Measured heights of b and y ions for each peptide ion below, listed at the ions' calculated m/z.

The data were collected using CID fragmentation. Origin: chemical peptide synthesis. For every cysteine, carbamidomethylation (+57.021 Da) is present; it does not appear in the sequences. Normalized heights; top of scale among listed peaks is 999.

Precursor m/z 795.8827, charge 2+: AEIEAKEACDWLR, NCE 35
288.203 20 y2
314.171 130 b3
443.214 90 b4
474.282 509 y3
475.213 80 y7++
514.251 120 b5
539.261 80 y8++
559.245 10 b10++
574.779 240 y9++
589.309 120 y4
639.301 190 y10++
642.346 60 b6
652.285 10 b11++
695.843 959 y11++
749.340 260 y5
760.364 80 y12++
771.388 200 b7
820.377 569 y6
842.425 110 b8
949.420 999 y7
1002.456 40 b9
1077.515 460 y8
1117.483 350 b10
1148.552 440 y9
1277.594 130 y10
1303.562 40 b11
1390.678 30 y11
1416.646 70 b12

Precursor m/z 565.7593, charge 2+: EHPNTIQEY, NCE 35
182.081 333 y1
239.606 44 b4++
267.109 33 b2
311.124 366 y2
346.672 44 b6++
410.701 89 b7++
439.182 377 y3
475.222 799 b8++
478.204 33 b4
501.238 111 y8++
552.266 100 y4
579.252 55 b5
653.314 22 y5
692.336 588 b6
820.395 999 b7
864.410 89 y7
949.437 555 b8
1001.469 22 y8

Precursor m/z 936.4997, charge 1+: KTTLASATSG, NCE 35
331.198 10 b3
422.188 10 y5
444.282 100 b4
493.225 30 y6
515.319 250 b5
602.351 210 b6
606.309 50 y7
673.388 779 b7
707.357 40 y8
774.436 999 b8
808.405 100 y9
861.468 879 b9

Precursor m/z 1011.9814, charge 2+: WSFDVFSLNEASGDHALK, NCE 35
331.234 30 y3
421.187 40 b3
468.293 190 y4
521.252 10 y10++
536.214 130 b4
583.320 40 y5
621.310 20 y12++
635.282 140 b5
640.341 140 y6
694.844 40 y13++
727.373 300 y7
744.378 90 y14++
782.351 110 b6
798.410 340 y8
801.892 110 y15++
869.383 30 b7
875.426 340 y16++
882.387 40 b16++
918.942 130 y17++
927.453 240 y9
938.929 60 b17++
982.467 110 b8
1041.496 699 y10
1096.510 50 b9
1154.580 330 y11
1225.552 100 b10
1241.612 939 y12
1296.589 50 b11
1383.622 30 b12
1388.680 999 y13
1487.749 200 y14
1555.670 80 b14
1602.776 70 y15
1692.729 50 b15
1749.844 20 y16
1763.766 70 b16
1876.850 50 b17

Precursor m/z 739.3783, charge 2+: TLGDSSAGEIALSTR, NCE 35
215.139 40 b2
272.160 20 b3
276.167 70 y2
363.199 490 y3
387.187 100 b4
423.738 20 y8++
474.219 60 b5
476.283 440 y4
502.772 10 y10++
546.288 20 y11++
547.320 629 y5
561.251 50 b6
632.289 490 b7
660.404 440 y6
689.310 110 b8
789.446 180 y7
818.353 130 b9
846.468 999 y8
917.505 450 y9
931.437 230 b10
1002.474 170 b11
1004.537 370 y10
1091.569 320 y11
1115.558 230 b12
1202.590 60 b13
1206.596 90 y12
1263.618 500 y13
1303.638 20 b14

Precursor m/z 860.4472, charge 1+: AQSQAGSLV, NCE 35
287.135 30 b3
415.194 60 b4
446.261 40 y5
486.231 120 b5
543.252 70 b6
574.320 90 y6
630.284 180 b7
661.352 230 y7
743.368 999 b8
789.410 20 y8

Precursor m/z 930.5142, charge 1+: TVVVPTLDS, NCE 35
300.192 10 b3
399.260 30 b4
496.313 10 b5
532.261 999 y5
597.361 20 b6
631.330 190 y6
710.445 170 b7
730.398 70 y7
825.472 120 b8

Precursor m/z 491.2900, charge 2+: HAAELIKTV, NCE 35
209.103 250 b2
219.134 343 y2
261.637 78 b5++
280.140 31 b3
347.229 203 y3
351.723 31 y6++
382.227 47 b7++
409.183 94 b4
432.751 843 b8++
460.313 62 y4
522.267 187 b5
573.397 109 y5
635.351 999 b6
702.440 62 y6
763.446 812 b7
773.477 312 y7
844.514 94 y8
864.494 16 b8